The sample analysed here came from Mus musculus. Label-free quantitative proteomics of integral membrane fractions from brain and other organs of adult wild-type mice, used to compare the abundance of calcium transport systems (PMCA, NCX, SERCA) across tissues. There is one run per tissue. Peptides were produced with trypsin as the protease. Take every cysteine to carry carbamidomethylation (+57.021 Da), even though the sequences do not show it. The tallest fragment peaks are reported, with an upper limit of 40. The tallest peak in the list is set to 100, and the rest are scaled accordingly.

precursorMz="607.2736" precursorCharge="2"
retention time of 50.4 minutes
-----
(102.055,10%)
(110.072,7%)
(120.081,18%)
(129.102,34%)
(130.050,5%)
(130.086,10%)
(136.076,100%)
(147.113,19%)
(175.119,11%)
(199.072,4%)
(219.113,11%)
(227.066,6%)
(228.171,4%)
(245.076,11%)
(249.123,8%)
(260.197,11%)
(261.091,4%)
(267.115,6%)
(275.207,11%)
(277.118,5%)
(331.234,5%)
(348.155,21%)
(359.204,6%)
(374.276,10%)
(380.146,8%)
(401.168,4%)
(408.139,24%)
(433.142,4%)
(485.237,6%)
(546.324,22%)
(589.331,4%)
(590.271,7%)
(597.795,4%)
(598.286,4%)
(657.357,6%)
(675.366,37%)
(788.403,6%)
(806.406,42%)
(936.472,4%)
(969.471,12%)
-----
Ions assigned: {"147.11": "y1 +K", "275.21": "y2 +K", "374.28": "y3 +V", "546.32": "y5 +GD", "675.37": "y6 +E", "806.41": "y7 +M", "969.47": "y8 +Y", "485.24": "y8++", "245.08": "b2 +[Formyl]-SE", "408.14": "b3 +Y", "129.10": "y1-H2O", "130.09": "y1-NH3", "657.36": "y6-H2O", "788.40": "y7-H2O", "227.07": "b2-H2O", "380.15": "a3", "228.17": "int VK", "261.09": "int ME", "401.17": "int EGDV", "102.06": "immonium E", "136.08": "immonium Y"}
Sequence: [Formyl]-SEYMEGDVKK
Confidence: probable, 90%
Not ruled out: nothing close
Modifications: formylation on the N-terminus | Elemental formula: C51H80N12O20S | Calculated mass: 1212.5333 Da | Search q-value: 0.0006 | Organism: Mus musculus | Neutral mass: 1212.533 Da | Residues whose order the peaks leave open: S1-E2, G6-D7